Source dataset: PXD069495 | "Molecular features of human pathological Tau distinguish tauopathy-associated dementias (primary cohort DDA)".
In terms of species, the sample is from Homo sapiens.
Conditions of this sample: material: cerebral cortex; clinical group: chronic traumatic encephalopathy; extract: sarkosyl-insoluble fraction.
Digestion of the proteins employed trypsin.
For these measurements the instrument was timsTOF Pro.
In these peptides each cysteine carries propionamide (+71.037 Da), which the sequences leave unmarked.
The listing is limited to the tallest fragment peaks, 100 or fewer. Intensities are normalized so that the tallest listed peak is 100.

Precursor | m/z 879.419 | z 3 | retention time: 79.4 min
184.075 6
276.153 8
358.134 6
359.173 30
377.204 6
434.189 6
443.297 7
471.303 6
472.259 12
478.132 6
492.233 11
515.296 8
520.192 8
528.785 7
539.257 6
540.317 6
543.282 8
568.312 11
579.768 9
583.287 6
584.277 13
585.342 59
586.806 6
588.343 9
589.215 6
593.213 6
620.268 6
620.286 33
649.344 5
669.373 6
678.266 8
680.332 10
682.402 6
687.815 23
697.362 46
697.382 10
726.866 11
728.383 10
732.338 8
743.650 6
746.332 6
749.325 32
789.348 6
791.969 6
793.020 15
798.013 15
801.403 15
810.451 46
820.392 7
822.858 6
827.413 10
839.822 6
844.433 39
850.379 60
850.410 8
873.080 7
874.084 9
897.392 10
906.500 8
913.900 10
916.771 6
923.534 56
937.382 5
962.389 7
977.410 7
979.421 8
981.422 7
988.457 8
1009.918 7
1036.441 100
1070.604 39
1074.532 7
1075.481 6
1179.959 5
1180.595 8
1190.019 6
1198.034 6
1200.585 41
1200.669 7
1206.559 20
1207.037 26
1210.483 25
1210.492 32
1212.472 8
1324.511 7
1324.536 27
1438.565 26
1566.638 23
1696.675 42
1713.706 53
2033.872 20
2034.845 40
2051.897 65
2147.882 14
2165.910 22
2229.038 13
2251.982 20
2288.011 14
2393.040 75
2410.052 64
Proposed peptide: LLPFNPQLFQNNCGETEQDTEK
Estimated confidence: confident, 99%
Modified residues: only the fixed ones | Monoisotopic mass: 2635.2224 Da | Intensity explained: 59% | Backbone bonds with an ion: 18 of 21 | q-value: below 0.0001 | Observed mass: 2635.235 Da | Order not fixed by the main ion series: P3-F4, E21-K22
Annotation:
m/z 276.153: y2
m/z 377.204: y3
m/z 492.233: y4
m/z 620.286: y5
m/z 749.325: y6
m/z 850.379: y7
m/z 979.421: y8
m/z 1036.441: y9
m/z 1210.492: y10
m/z 1324.536: y11
m/z 1438.565: y12
m/z 1566.638: y13
m/z 1713.706: y14
m/z 913.900: y15++
m/z 2051.897: y17
m/z 2165.910: y18
m/z 2410.052: y20
m/z 471.303: b4
m/z 585.342: b5
m/z 682.402: b6
m/z 810.451: b7
m/z 923.534: b8
m/z 1070.604: b9
m/z 962.389: y8-NH3
m/z 1696.675: y14-NH3
m/z 2033.872: y17-H2O
m/z 2034.845: y17-NH3
m/z 2393.040: y20-NH3
m/z 568.312: b5-NH3
m/z 906.500: b8-NH3
m/z 359.173: int PFN
m/z 472.259: int LPFN